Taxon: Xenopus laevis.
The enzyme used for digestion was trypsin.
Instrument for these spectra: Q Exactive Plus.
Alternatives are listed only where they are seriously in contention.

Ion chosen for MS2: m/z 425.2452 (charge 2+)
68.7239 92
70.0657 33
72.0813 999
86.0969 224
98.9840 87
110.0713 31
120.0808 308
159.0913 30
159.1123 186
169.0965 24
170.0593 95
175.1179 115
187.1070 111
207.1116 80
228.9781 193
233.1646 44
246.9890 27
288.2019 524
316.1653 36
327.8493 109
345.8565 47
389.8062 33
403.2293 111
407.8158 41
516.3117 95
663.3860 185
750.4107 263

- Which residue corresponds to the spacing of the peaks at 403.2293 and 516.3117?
  A residue mass of 113.0841, that of leucine or isoleucine (L/I), matches the observed gap of 113.0824.

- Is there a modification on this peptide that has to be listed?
  No modification to report.

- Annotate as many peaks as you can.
  y1+ +R at 175.1179, y2+ +L at 288.2019, y3+ +D at 403.2293, y4+ +I at 516.3117, y5+ +F at 663.3860, y6+ +S at 750.4107, b2+ +VS at 187.1070, b2-H2O+ at 169.0965, b3-H2O+ at 316.1653, a2+ at 159.1123, V immonium at 72.0813, L/I immonium at 86.0969, F immonium at 120.0808

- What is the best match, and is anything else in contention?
  VSFIDLR (confidence 0.99)

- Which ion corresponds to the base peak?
  m/z 72.0813 = V immonium; the immonium ion of valine.

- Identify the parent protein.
  Eukaryotic translation initiation factor 3 subunit I (eif3i, Q66J51), residues 122 to 128; number of other genes with the same peptide: 1.

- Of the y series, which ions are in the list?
  y1, y2, y3, y4, y5 and y6.